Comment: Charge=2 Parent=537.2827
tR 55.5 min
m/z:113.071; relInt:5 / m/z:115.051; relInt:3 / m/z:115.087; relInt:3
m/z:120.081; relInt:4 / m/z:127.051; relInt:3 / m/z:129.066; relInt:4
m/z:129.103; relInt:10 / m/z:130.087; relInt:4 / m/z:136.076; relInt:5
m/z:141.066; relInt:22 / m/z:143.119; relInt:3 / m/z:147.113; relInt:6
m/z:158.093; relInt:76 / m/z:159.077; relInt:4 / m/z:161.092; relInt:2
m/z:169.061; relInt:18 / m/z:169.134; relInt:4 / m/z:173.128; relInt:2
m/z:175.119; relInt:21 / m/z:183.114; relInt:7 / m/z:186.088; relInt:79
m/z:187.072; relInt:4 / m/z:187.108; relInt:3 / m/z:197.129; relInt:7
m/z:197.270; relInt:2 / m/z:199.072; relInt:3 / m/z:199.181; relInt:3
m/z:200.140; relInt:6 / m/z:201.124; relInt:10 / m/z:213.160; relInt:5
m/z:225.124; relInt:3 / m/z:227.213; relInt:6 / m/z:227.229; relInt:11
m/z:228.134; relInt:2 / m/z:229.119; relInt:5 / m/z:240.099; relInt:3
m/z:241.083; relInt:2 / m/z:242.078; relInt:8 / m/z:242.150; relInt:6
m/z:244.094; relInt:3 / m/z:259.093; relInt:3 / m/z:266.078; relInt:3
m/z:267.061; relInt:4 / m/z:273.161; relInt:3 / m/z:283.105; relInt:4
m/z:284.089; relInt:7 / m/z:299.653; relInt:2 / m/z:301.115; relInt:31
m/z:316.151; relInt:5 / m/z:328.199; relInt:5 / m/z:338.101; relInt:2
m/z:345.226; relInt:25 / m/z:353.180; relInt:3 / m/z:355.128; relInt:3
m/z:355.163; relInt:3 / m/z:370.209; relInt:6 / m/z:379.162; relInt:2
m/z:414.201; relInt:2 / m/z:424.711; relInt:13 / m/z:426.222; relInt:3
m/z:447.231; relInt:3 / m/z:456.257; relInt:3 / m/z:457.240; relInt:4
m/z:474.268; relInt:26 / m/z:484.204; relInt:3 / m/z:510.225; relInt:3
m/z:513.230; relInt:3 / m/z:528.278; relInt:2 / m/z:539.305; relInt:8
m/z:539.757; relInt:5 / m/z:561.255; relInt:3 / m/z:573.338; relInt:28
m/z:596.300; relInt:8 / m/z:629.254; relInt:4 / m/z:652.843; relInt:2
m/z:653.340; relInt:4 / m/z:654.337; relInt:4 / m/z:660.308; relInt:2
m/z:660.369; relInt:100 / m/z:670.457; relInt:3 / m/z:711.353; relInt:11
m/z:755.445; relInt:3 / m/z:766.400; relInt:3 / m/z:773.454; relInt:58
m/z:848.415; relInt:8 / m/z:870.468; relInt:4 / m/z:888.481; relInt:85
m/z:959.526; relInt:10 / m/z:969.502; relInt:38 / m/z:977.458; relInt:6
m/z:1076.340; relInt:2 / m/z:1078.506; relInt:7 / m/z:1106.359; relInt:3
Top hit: NADLSVEGLR
Reliability: 0.99
Modified residues: none; Calculated mass: 1072.5513 Da; Precursor error: -0.4 ppm; Bonds covered: 8 of 9; Organism: Danio rerio; Neutral mass: 1072.551 Da; Order not shown by the fragments: G8-L9
Fragment ions:
a2	158.093
int(AD-CO)	159.077
b2-NH3	169.061
int(LS-CO)	173.128
y1	175.119
int(LS-H2O)	183.114
b2	186.088
int(AD)	187.072
int(SV)	187.108
int(LS)	201.124
b3-H2O	283.105
b3-NH3	284.089
b3	301.115
int(DLS)	316.151
y3-NH3	328.199
y3	345.226
b4	414.201
y4-H2O	456.257
y4-NH3	457.240
y4	474.268
b5-NH3	484.204
precursor-H2O(2+)	528.278
y5	573.338
y6	660.369
y7-H2O	755.445
y7	773.454
y8-H2O	870.468
y8	888.481
y9	959.526
Likely also present: LDGSEDQVLITEHGDLGHGR [z=4] - b2 229.119, y4 426.222, y5 539.305, y6 654.337, y7 711.353, y8 848.415, y9 977.458, y10 1078.506

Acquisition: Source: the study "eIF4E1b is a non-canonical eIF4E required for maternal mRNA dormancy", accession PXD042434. The biological material was derived from Danio rerio. The digestion used trypsin. Fragmentation: HCD.